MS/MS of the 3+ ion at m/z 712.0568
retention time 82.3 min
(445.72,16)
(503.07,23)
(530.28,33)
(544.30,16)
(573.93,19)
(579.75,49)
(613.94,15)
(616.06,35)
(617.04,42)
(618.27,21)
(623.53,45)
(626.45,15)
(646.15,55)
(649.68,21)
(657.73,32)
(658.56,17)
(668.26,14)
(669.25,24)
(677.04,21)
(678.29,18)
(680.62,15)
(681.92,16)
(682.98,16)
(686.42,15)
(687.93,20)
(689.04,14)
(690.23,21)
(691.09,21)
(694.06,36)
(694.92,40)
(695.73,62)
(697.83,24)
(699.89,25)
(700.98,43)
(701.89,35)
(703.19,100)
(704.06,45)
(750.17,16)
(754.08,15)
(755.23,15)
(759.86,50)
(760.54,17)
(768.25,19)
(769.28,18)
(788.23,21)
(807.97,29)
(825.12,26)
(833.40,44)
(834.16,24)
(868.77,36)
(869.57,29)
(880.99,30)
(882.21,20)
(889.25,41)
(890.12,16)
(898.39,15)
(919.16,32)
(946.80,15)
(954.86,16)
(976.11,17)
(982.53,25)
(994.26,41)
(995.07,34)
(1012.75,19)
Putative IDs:
* AVGIEHIPELVSWSIENIK, 99%
PTMs: none | Theoretical neutral mass: 2133.1470 Da | Share of listed intensity explained: 33% | Cleavages seen: 10 of 18 | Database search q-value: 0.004 | Measured neutral mass: 2133.149 Da
Assignments: y4 at 503.07; y5 at 616.06; y6 at 703.19; y7 at 889.25; y14²⁺ at 833.40; y17²⁺ at 982.53; b10²⁺ at 530.28; b11²⁺ at 579.75; b12²⁺ at 623.53; b14²⁺ at 759.86; b16²⁺ at 880.99; b18²⁺ at 994.26; y6 iso1 at 704.06; y7 iso1 at 890.12

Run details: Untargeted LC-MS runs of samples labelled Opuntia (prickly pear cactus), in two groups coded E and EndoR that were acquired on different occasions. Proteolysis: trypsin. The method of fragmentation was CID. Low-resolution MS/MS; allow 0.5 m/z on fragment masses.